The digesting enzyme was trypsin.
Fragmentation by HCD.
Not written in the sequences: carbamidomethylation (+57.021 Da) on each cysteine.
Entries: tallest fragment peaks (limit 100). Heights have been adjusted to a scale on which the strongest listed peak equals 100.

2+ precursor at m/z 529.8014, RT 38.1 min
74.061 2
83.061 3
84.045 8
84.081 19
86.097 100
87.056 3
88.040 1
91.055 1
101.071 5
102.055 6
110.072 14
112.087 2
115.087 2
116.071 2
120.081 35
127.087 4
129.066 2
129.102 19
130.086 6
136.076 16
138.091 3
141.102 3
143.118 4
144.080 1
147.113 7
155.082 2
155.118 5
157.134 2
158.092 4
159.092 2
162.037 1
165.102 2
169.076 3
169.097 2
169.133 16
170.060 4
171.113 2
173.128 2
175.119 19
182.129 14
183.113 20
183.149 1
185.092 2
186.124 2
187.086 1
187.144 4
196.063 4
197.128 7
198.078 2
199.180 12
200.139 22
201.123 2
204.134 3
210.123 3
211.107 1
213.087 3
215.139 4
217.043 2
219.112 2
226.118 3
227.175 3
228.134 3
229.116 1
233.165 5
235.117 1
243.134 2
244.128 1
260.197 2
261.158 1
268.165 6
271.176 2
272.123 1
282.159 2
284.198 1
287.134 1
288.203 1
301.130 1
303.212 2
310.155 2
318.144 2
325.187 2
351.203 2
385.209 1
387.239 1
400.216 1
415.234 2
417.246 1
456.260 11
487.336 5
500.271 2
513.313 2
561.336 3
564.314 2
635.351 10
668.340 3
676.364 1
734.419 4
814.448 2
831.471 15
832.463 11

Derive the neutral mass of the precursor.
1057.588 Da, the result of (m/z minus 1.00728) times 2.

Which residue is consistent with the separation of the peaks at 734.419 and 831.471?
They sit 97.052 apart, and that matches proline (P) (residue mass 97.053).

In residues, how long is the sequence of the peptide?
Number of residues: 9.

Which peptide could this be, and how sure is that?
QVPVAFLER
Assignment confidence: 99%
Other contenders: n/a

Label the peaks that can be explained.
y1 (175.119) | y3 (417.246) | y4 (564.314) | y5 (635.351) | y6 (734.419) | y7 (831.471) | b2 (228.134) | b3 (325.187) | y1-NH3 (158.092) | y2-NH3 (287.134) | y3-NH3 (400.216) | y7-NH3 (814.448) | b2-H2O (210.123) | b2-NH3 (211.107) | a1 (101.071) | a2 (200.139) | internal VA-CO (143.118) | internal VP-CO (169.133) | internal VA (171.113) | internal VP (197.128) | internal LE-CO (215.139) | internal AF (219.112) | internal FL-CO (233.165) | internal LE (243.134) | internal FL (261.158) | internal PVA (268.165) | internal PVAF (415.234) | Imm-E-H2O (84.045) | Imm-L/I (86.097) | Imm-E (102.055) | Imm-R-NH3 (112.087) | Imm-F (120.081)